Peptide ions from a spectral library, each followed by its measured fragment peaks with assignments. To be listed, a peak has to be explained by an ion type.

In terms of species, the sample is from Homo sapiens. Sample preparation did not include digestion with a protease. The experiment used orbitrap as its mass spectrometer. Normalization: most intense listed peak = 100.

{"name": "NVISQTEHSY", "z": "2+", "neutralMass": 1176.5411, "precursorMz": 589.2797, "peak_list": [[84.045, 1.5, "immonium E-H2O"], [86.097, 19.0, "immonium L/I"], [101.072, 1.8, "immonium Q"], [102.056, 1.8, "immonium E"], [110.072, 8.3, "immonium H"], [136.076, 7.2, "immonium Y"], [182.081, 1.4, "y1+"], [186.124, 100.0, "a2+"], [201.124, 3.0, "int. IS"], [214.119, 45.3, "b2+"], [216.099, 2.0, "int. SQ"], [225.098, 2.8, "int. HS"], [267.109, 2.9, "int. EH"], [309.193, 1.5, "b3-H2O+"], [310.176, 1.1, "b3-NH3+"], [327.203, 6.5, "b3+"], [368.155, 2.8, "int. TEH"], [388.161, 6.0, "y3-H2O+"], [406.172, 20.3, "y3+"], [455.189, 1.2, "int. TEHS"], [535.212, 2.5, "y4+"], [618.250, 1.0, "y5-H2O+"], [636.263, 8.7, "y5+"], [746.311, 1.5, "y6-H2O+"], [747.301, 2.0, "y6-NH3+"], [764.317, 1.7, "y6+"], [833.344, 7.7, "y7-H2O+"], [851.354, 28.3, "y7+"], [946.424, 3.4, "y8-H2O+"], [964.435, 30.3, "y8+"]]}
ID confidence: near certain

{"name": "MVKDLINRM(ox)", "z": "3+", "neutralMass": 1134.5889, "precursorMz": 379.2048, "peak_list": [[84.081, 25.1, "immonium K-NH3"], [86.097, 100.0, "immonium L/I"], [87.056, 1.1, "immonium N"], [102.056, 1.6, "y1-CH4SO+"], [104.053, 47.7, "immonium M"], [112.088, 1.0, "immonium R-NH3"], [166.053, 2.5, "y1+"], [201.124, 2.4, "int. DL-CO"], [203.121, 19.0, "a2+"], [228.171, 4.6, "int. VK"], [229.118, 3.0, "int. DL"], [231.117, 2.6, "b2+"], [244.129, 3.3, "int. KD"], [258.155, 1.2, "y2-CH4SO+"], [271.151, 4.9, "int. NR"], [322.155, 3.9, "y2+"], [343.197, 2.6, "int. VKD"], [357.213, 6.9, "int. KDL"], [372.200, 43.5, "y3-CH4SO+"], [418.186, 4.6, "y3-H2O+"], [419.171, 3.4, "y3-NH3+"], [436.198, 61.0, "y3+"], [474.237, 9.8, "b4+"], [485.282, 9.1, "y4-CH4SO+"], [502.782, 1.3, "y8++"], [549.283, 11.1, "y4+"], [559.326, 4.1, "a5+"], [587.323, 12.5, "b5+"], [598.365, 6.4, "y5-CH4SO+"], [662.366, 7.6, "y5+"], [713.396, 15.2, "y6-CH4SO+"], [777.393, 19.8, "y6+"], [1135.594, 23.3, "prec+"]]}
ID confidence: near certain

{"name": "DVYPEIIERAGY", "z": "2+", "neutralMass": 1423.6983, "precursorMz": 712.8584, "peak_list": [[136.076, 80.1, "immonium Y"], [182.081, 4.5, "y1+"], [187.108, 25.9, "a2+"], [199.108, 14.9, "int. PE-CO"], [215.103, 24.2, "b2+"], [227.103, 26.1, "int. PE"], [239.101, 1.6, "y2+"], [340.187, 9.7, "int. PEI"], [378.163, 2.2, "b3+"], [390.167, 2.8, "int. YPE"], [466.242, 6.7, "y4+"], [595.283, 16.1, "y5+"], [708.369, 36.3, "y6+"], [821.450, 36.6, "y7+"], [932.486, 3.3, "y8-H2O+"], [950.500, 15.7, "y8+"], [1047.549, 100.0, "y9+"], [1210.611, 5.8, "y10+"]]}
ID confidence: near certain